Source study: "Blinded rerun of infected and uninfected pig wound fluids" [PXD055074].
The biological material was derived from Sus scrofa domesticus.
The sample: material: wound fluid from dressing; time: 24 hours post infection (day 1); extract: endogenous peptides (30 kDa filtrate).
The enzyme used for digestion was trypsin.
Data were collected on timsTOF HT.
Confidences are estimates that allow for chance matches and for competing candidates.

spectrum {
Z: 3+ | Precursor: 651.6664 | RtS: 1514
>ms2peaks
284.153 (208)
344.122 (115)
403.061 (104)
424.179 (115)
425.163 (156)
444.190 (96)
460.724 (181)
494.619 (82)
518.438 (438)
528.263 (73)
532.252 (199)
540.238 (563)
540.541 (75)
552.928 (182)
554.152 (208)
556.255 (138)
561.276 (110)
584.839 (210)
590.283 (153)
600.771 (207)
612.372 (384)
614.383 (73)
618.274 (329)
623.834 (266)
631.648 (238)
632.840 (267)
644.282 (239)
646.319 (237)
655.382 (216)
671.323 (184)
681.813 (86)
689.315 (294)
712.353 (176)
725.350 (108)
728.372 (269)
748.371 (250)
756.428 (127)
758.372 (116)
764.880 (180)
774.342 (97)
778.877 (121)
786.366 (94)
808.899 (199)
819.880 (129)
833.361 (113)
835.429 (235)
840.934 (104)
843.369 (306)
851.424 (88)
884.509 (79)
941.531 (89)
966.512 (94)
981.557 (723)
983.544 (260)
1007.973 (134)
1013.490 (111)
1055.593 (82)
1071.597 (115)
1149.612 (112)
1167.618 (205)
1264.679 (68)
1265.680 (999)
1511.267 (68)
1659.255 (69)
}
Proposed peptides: {"SAASSDVAPPETDISKLPPA": 0.90}
Chemical formula: C84H137N21O32
Calculated monoisotopic mass: 1951.9739 Da
Share of listed intensity explained: 22%
Backbone bonds with an ion: 7 of 19
Measured neutral mass: 1951.977 Da
Termini: one end was not made by the enzyme
Ion assignments: 612.372 is y6; 618.274 is b7; 689.315 is b8; 632.840 is y12^2; 623.834 is y12-H2O^2; 835.429 is b17^2; 1167.618 is y11; 590.283 is a7; 778.877 is b16^2; 758.372 is a9; 1149.612 is y11-H2O; 786.366 is b9; 941.531 is y9; 1264.679 is y12